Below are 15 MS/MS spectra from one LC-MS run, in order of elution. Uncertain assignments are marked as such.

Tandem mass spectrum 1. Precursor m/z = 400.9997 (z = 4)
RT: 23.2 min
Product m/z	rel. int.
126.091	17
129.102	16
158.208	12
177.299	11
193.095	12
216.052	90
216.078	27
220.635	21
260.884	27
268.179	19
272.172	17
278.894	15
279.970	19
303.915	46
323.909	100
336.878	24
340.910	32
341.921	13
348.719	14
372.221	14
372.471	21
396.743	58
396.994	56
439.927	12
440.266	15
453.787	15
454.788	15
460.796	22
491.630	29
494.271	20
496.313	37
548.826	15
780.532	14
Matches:
#1 KRPEVAVRPKPAPR, probability 90%
PTMs: none; Matched intensity: 33%; Bonds covered: 5 of 13; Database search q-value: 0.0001; Protein match: HCLS1-binding protein 3 (Hs1bp3, Q3TC93); Organism: Mus musculus
Peak identities: 220.635 y4^2 | 268.179 b2-NH3 | 272.172 y2 | 396.743 parent-NH3^4 | 396.994 parent-NH3^4 M+1 | 440.266 y4 | 460.796 y8^2 | 491.630 y13^3 | 494.271 b4-NH3 | 496.313 y9^2

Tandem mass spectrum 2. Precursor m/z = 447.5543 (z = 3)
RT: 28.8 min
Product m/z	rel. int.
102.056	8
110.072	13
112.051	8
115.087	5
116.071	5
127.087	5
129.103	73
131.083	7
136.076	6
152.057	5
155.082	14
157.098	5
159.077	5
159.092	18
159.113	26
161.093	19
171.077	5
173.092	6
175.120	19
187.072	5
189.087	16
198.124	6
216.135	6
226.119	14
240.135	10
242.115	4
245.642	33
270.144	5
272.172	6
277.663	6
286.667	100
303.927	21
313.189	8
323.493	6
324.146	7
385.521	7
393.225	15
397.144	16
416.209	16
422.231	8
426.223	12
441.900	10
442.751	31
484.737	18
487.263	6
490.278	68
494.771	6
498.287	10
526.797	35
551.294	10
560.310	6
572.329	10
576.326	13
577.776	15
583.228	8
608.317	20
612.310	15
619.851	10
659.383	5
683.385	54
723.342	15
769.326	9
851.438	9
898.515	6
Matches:
#1 SVWHGSDPSGRR, probability 90%
PTMs: none; Matched intensity: 27%; Bonds covered: 5 of 11; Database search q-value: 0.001; Protein match: Collagen alpha-1(XVIII) chain (Col18a1, P39061); Organism: Mus musculus
Peak identities: 110.072 immonium H | 159.092 immonium W | 159.113 a2 | 175.120 y1 | 242.115 int. PSG | 277.663 y5-H2O^2 | 286.667 y5^2 | 323.493 y9^3 | 385.521 y10^3 | 416.209 y8^2 | 484.737 y9^2 | 572.329 y5 | 577.776 y10^2 | 769.326 b7

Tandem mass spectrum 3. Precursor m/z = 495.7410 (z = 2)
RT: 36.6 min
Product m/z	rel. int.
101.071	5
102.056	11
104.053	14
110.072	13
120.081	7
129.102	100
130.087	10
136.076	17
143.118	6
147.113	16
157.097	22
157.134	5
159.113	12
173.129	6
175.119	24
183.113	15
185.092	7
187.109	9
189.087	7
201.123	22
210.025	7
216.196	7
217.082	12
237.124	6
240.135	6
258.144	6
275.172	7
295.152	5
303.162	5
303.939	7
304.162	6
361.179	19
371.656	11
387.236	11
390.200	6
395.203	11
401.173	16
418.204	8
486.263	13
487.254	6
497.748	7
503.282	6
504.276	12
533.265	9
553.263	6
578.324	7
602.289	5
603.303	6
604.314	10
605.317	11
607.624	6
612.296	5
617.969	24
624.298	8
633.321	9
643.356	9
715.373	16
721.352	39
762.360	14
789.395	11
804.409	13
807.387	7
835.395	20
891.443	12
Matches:
#1 EVEESLER, probability 90%
PTMs: none; Matched intensity: 15%; Bonds covered: 5 of 7; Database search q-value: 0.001; Protein match: E3 ubiquitin-protein transferase MAEA (Maea, Q4VC33); Organism: Mus musculus
Peak identities: 102.056 a1 | 175.119 y1 | 201.123 a2 | 304.162 y2 | 486.263 y4-H2O | 487.254 y4-NH3 | 504.276 y4 | 633.321 y5 | 762.360 y6
Probable second peptide in the scan: VSSDVIDQK [z=2] - 147.113 y1 | 187.109 b2 | 275.172 y2 | 390.200 y3 | 503.282 y4 | 804.409 y7 | 891.443 y8

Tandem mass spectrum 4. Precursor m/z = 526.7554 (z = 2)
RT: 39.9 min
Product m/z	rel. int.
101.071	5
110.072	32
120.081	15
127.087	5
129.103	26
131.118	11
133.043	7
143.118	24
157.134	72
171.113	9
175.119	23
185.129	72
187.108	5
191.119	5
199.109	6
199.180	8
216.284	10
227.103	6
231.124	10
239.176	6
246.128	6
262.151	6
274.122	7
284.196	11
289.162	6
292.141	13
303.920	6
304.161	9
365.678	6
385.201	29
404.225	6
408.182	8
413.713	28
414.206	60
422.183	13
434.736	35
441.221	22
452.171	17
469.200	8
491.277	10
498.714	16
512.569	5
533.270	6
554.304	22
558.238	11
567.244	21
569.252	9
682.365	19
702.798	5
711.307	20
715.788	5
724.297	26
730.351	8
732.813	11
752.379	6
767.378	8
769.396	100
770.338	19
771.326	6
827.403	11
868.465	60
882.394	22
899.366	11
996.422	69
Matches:
#1 AVDSFETQR, probability 90%
PTMs: none; Matched intensity: 10%; Bonds covered: 5 of 8; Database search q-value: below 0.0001; Protein match: Tyrosine-protein phosphatase non-receptor type 9 (Ptpn9, O35239); Organism: Mus musculus
Peak identities: 101.071 immonium Q | 120.081 immonium F | 143.118 a2 | 171.113 b2 | 175.119 y1 | 404.225 y3 | 533.270 y4 | 767.378 y6 | 882.394 y7
Probable second peptide in the scan: ALVSQLHER [z=2] - 185.129 b2 | 284.196 b3 | 304.161 y2 | 441.221 y3 | 554.304 y4 | 682.365 y5 | 769.396 y6 | 868.465 y7

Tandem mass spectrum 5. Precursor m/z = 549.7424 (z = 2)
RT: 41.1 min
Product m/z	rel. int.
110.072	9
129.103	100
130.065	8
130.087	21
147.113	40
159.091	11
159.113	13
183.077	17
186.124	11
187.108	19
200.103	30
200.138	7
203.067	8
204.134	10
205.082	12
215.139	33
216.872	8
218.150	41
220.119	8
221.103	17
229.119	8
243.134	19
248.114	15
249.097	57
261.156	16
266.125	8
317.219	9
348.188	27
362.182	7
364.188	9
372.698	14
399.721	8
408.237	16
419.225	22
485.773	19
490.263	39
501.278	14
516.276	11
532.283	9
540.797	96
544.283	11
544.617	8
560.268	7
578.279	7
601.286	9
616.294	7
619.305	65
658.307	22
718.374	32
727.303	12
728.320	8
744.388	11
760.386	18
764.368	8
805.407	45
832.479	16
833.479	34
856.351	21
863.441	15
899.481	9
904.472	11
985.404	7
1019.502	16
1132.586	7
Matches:
#1 LEEGMDNYK, probability 90%
PTMs: none; Matched intensity: 20%; Bonds covered: 4 of 8; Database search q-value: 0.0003; Protein match: Glutathione S-transferase omega-1 (Gsto1, O09131); Organism: Mus musculus
Peak identities: 129.103 y1-H2O | 130.087 y1-NH3 | 147.113 y1 | 215.139 a2 | 243.134 b2 | 727.303 y6 | 856.351 y7 | 985.404 y8
Probable second peptide in the scan: KSDGKIDVSVEAASGGK [z=3] - 204.134 y2 | 261.156 y3 | 348.188 y4 | 419.225 y5 | 490.263 y6 | 516.276 b5 | 619.305 y7 | 718.374 y8 | 744.388 b7 | 805.407 y9 | 904.472 y10 | 1019.502 y11 | 1132.586 y12

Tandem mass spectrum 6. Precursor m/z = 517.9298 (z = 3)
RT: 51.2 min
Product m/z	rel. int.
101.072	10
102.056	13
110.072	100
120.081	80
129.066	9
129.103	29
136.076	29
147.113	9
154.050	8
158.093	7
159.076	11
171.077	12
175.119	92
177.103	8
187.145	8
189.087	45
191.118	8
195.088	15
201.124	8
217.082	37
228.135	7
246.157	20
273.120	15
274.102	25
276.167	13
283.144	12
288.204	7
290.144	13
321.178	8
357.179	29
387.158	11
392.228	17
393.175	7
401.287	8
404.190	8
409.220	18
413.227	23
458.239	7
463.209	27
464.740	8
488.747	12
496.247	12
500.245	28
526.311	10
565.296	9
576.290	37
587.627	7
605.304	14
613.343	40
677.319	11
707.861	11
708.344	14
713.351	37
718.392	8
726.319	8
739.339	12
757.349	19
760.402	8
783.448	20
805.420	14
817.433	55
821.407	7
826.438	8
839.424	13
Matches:
#1 HGLDTTTLHIC[Carbamidomethyl]QR, probability 99%
PTMs: carbamidomethylation on C11; Matched intensity: 33%; Bonds covered: 8 of 12; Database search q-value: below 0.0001
Peak identities: 101.072 immonium Q | 110.072 immonium H | 158.093 y1-NH3 | 175.119 y1 | 195.088 b2 | 357.179 y5^2 | 463.209 y3 | 488.747 b9^2 | 565.296 y9^2 | 576.290 y4 | 707.861 y12^2 | 713.351 y5 | 826.438 y6 | 839.424 b8

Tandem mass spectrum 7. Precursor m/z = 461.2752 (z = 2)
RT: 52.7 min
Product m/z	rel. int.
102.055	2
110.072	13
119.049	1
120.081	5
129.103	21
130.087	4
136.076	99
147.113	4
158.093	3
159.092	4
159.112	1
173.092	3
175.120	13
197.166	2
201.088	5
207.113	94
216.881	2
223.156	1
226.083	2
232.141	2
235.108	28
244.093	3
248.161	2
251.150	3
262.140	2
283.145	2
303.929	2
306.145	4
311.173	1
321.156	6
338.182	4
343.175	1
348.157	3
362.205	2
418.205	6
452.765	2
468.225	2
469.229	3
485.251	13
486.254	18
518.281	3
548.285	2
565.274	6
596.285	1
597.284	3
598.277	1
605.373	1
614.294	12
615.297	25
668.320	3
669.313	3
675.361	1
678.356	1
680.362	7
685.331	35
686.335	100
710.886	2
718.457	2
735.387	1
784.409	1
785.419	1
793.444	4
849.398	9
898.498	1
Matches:
#1 KIASFLDK, probability 90%
PTMs: none; Matched intensity: 8%; Bonds covered: 4 of 7; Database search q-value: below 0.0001; Protein match: Sulfotransferase 1B1 (Sult1b1, Q9QWG7); Organism: Mus musculus
Peak identities: 120.081 immonium F | 129.103 y1-H2O | 130.087 y1-NH3 | 147.113 y1 | 262.140 y2 | 452.765 parent-NH3^2 | 680.362 y6 | 793.444 y7

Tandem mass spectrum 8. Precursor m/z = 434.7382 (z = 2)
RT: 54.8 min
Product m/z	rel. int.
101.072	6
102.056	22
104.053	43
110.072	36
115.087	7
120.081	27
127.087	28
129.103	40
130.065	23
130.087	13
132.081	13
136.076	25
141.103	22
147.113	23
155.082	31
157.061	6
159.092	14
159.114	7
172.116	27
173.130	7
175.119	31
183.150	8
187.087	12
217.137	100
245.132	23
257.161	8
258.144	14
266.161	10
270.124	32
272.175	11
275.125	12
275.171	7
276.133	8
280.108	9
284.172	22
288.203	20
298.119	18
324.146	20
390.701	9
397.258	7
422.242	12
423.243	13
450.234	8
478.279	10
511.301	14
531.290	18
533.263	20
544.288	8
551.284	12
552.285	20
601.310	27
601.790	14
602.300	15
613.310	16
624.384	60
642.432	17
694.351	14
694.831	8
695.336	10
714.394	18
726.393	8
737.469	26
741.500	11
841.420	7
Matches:
#1 GPLGPNWK, probability 90%
PTMs: none; Matched intensity: 18%; Bonds covered: 5 of 7; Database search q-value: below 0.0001
Peak identities: 127.087 a2 | 129.103 y1-H2O | 130.087 y1-NH3 | 147.113 y1 | 155.082 b2 | 159.092 immonium W | 422.242 b5 | 544.288 y4 | 601.310 y5 | 714.394 y6
Probable second peptide in the scan: MLLNLHK [z=2] - 245.132 b2 | 284.172 y2 | 397.258 y3 | 511.301 y4 | 624.384 y5 | 737.469 y6

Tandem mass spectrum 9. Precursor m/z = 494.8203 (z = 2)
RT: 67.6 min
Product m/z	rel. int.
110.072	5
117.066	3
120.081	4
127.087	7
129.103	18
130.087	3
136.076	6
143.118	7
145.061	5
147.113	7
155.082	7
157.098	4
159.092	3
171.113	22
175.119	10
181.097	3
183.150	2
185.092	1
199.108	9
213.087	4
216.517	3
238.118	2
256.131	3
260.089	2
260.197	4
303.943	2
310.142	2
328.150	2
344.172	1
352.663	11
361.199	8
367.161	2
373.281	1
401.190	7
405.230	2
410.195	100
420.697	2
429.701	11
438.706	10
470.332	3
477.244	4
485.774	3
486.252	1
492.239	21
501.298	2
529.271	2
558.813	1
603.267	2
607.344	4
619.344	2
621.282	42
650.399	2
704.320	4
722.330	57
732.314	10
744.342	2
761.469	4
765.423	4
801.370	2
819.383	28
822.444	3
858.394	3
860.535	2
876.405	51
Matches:
#1 KVFVINLR, probability 65%
#2 other, probability 35%
Peak identities: 120.081 immonium F | 175.119 y1 | 761.469 y6 | 860.535 y7
Probable second peptide in the scan: LGPTEMWR [z=2] - 171.113 b2 | 361.199 y2 | 492.239 y3 | 621.282 y4 | 722.330 y5 | 819.383 y6 | 876.405 y7

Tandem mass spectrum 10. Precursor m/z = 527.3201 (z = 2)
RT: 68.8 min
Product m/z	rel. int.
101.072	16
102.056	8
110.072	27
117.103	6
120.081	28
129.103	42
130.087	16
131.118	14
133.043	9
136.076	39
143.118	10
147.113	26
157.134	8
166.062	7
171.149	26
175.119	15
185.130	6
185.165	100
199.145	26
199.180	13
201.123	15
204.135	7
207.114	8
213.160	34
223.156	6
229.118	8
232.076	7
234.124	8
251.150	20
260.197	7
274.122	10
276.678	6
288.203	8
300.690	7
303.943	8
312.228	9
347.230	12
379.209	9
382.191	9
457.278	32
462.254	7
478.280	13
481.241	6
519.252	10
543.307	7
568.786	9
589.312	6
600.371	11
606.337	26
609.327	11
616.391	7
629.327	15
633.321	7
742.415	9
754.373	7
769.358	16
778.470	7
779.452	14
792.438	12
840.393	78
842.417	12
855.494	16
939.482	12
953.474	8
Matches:
#1 VVLLGDPGVGK, probability 99%
PTMs: none; Matched intensity: 22%; Bonds covered: 6 of 10; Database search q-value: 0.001; Protein match: GTP-binding protein REM 1 (Rem1, O35929); Organism: Mus musculus
Peak identities: 129.103 y1-H2O | 130.087 y1-NH3 | 147.113 y1 | 171.149 a2 | 199.145 b2 | 204.135 y2 | 312.228 b3 | 457.278 y5 | 629.327 y7 | 742.415 y8 | 855.494 y9

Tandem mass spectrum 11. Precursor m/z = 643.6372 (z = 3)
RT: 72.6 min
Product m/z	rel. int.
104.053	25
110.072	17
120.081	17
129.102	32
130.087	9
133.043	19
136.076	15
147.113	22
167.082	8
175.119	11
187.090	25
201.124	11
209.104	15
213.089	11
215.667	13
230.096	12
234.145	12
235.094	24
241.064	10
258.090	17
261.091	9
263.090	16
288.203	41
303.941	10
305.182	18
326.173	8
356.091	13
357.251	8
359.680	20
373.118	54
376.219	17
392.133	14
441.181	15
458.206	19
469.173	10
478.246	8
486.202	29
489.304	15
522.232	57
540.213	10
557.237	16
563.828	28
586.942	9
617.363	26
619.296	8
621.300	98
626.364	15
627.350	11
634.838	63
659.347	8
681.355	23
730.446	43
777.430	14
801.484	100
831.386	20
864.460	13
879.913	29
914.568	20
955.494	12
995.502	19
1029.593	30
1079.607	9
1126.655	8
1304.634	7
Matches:
#1 MMELSNEVMSPHGEPIK, probability 90%
PTMs: none; Matched intensity: 16%; Bonds covered: 7 of 16; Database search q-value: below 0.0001; Protein match: Guanylate cyclase soluble subunit alpha-1 (Gucy1a1, Q9ERL9); Organism: Mus musculus
Peak identities: 104.053 immonium M | 110.072 immonium H | 129.102 y1-H2O | 130.087 y1-NH3 | 147.113 y1 | 235.094 a2 | 263.090 b2 | 357.251 y3 | 392.133 b3 | 777.430 y7 | 864.460 y8 | 995.502 y9
Probable second peptide in the scan: C[Carbamidomethyl]PDIAIQLAGTK [z=2] - 258.090 b2 | 305.182 y3 | 373.118 b3 | 376.219 y4 | 486.202 b4 | 489.304 y5 | 557.237 b5 | 617.363 y6 | 730.446 y7 | 801.484 y8 | 914.568 y9 | 1029.593 y10 | 1126.655 y11

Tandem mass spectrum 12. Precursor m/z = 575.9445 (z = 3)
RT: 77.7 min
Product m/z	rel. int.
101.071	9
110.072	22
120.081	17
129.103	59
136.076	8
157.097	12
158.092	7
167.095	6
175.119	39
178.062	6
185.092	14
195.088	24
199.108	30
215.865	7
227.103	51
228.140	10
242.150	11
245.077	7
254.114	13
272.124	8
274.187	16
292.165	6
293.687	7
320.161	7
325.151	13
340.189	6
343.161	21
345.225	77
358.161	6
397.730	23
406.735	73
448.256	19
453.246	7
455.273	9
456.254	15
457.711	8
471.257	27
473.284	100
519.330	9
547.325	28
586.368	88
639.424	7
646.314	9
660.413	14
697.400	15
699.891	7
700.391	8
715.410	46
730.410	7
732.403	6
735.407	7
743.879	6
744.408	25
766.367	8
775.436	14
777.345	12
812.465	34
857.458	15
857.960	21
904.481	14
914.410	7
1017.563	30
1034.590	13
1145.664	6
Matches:
#1 GHNVGSLFHMADDLGR, probability 90%
PTMs: none; Matched intensity: 19%; Bonds covered: 6 of 15; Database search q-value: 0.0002; Protein match: Dystrophin Dp71b (Dmd, A0A023ZT56); Organism: Mus musculus
Peak identities: 110.072 immonium H | 120.081 immonium F | 158.092 y1-NH3 | 167.095 a2 | 175.119 y1 | 195.088 b2 | 345.225 y3 | 457.711 y8^2 | 646.314 y6 | 766.367 y14^2 | 777.345 y7 | 914.410 y8
Probable second peptide in the scan: KYGVVLDEIKPSSAPELQAVR [z=4] - 274.187 y2 | 292.165 b2 | 448.256 b4 | 473.284 y4 | 547.325 b5 | 586.368 y5 | 715.410 y6 | 775.436 b7 | 812.465 y7 | 904.481 b8 | 1017.563 b9

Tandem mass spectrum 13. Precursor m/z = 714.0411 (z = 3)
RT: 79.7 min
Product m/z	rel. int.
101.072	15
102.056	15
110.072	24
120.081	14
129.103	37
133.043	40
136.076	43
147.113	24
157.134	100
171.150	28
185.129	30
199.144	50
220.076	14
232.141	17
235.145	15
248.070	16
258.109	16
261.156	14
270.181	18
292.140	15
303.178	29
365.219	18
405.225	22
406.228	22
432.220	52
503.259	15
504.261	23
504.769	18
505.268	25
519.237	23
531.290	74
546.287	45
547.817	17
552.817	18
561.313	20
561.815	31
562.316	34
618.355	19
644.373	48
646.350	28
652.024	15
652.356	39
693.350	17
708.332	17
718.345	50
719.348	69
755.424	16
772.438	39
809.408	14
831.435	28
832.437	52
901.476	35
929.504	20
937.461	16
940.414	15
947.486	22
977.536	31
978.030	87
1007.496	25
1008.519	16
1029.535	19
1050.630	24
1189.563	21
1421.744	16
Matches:
#1 VVAPTISSPVC[Carbamidomethyl]QEQLVEAGR, probability 99%
PTMs: carbamidomethylation on C11; Matched intensity: 30%; Bonds covered: 12 of 19; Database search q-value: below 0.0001; Protein match: Talin-1 (Tln1, P26039); Organism: Mus musculus
Peak identities: 101.072 immonium Q | 102.056 immonium E | 133.043 immonium C(cam) | 171.150 a2 | 199.144 b2 | 232.141 y2 | 258.109 int. EAG | 270.181 b3 | 303.178 y3 | 432.220 y4 | 531.290 y5 | 644.373 y6 | 693.350 y12^2 | 755.424 b8 | 772.438 y7 | 901.476 y8 | 1029.535 y9 | 1189.563 y10

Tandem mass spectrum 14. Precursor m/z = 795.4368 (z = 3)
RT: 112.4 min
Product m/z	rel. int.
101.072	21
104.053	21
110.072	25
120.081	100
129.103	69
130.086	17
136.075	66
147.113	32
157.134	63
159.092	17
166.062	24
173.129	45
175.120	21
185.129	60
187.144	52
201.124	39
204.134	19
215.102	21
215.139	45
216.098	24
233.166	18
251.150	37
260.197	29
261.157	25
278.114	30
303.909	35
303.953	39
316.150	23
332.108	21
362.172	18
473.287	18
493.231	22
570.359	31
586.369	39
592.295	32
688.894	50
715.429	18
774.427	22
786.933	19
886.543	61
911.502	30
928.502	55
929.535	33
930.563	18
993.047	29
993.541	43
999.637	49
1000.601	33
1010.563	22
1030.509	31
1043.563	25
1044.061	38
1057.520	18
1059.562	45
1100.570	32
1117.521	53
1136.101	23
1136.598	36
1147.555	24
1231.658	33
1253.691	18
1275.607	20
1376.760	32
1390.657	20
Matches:
#1 IANTYNLIEVDKYVNNFILK, probability 99%
PTMs: none; Matched intensity: 35%; Bonds covered: 10 of 19; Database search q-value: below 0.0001; Protein match: Kelch-like protein 9 (Klhl9, Q6ZPT1); Organism: Mus musculus
Peak identities: 120.081 immonium F | 129.103 y1-H2O | 130.086 y1-NH3 | 136.075 immonium Y | 147.113 y1 | 157.134 a2 | 185.129 b2 | 187.144 y3^2 | 260.197 y2 | 911.502 y15^2 | 993.047 y16^2 | 993.541 y8-NH3 | 1010.563 y8 | 1043.563 y17^2 | 1044.061 y17^2 M+1 | 1136.101 y19^2 | 1136.598 y19^2 M+1 | 1253.691 y10

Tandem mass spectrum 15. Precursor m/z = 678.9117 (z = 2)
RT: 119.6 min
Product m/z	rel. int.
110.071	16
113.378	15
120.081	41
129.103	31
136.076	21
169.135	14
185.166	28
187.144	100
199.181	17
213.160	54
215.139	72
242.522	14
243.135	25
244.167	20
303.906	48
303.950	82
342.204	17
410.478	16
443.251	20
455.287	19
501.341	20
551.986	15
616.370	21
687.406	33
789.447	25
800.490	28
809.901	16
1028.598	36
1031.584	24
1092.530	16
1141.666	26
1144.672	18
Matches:
#1 IVLELFADIVPK, probability 90%
PTMs: none; Matched intensity: 31%; Bonds covered: 5 of 11; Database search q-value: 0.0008; Protein match: Peptidyl-prolyl cis-trans isomerase D (Ppid, Q9CR16); Organism: Mus musculus
Peak identities: 120.081 immonium F | 129.103 y1-H2O | 185.166 a2 | 213.160 b2 | 244.167 y2 | 342.204 int. VLE | 443.251 y8-NH3^2 | 455.287 b4 | 789.447 y7 | 1031.584 y9 | 1144.672 y10

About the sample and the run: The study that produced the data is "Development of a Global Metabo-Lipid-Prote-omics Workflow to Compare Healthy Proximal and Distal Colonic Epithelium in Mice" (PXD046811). The specimen is from Mus musculus. Recorded for this sample: genotype: wild type; health: healthy. Proteolysis: trypsin. Data were collected with HCD fragmentation on Q Exactive HF-X.